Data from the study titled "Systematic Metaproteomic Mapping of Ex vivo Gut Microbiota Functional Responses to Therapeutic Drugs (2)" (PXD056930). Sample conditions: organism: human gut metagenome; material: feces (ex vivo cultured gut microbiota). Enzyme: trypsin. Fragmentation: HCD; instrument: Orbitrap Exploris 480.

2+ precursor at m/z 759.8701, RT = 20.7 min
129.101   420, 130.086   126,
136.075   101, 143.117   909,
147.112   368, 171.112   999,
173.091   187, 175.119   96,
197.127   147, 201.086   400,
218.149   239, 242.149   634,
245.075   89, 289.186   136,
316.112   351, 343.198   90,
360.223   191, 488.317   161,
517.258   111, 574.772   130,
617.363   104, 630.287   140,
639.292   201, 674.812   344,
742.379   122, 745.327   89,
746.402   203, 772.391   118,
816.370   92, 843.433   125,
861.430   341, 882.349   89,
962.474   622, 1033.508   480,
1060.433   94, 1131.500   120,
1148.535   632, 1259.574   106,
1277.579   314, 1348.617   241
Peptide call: GLAEDATDEEKAAAK, 99%
Formula: C62H103N17O27; Matched intensity: 89%; Precursor neutral mass: 1517.726 Da
Fragment matches:
129.101   420 y_1-H2O, 130.086   126 y_1-NH3,
136.075   101 n/a, 143.117   909 a_2,
147.112   368 y_1, 171.112   999 b_2,
173.091   187 AT internal, 175.119   96 n/a,
197.127   147 n/a, 201.086   400 AE internal,
218.149   239 y_2, 242.149   634 b_3,
245.075   89 ED internal, 289.186   136 y_3,
316.112   351 AED internal, 343.198   90 y_4-NH3,
360.223   191 y_4, 488.317   161 y_5,
517.258   111 y_10++, 574.772   130 y_11++,
617.363   104 y_6, 630.287   140 y_12-H2O++,
639.292   201 y_12++, 674.812   344 y_13++,
742.379   122 n/a, 745.327   89 n/a,
746.402   203 y_7, 772.391   118 n/a,
816.370   92 n/a, 843.433   125 n/a,
861.430   341 y_8, 882.349   89 n/a,
962.474   622 y_9, 1033.508   480 y_10,
1060.433   94 n/a, 1131.500   120 n/a,
1148.535   632 y_11, 1259.574   106 y_12-H2O,
1277.579   314 y_12, 1348.617   241 y_13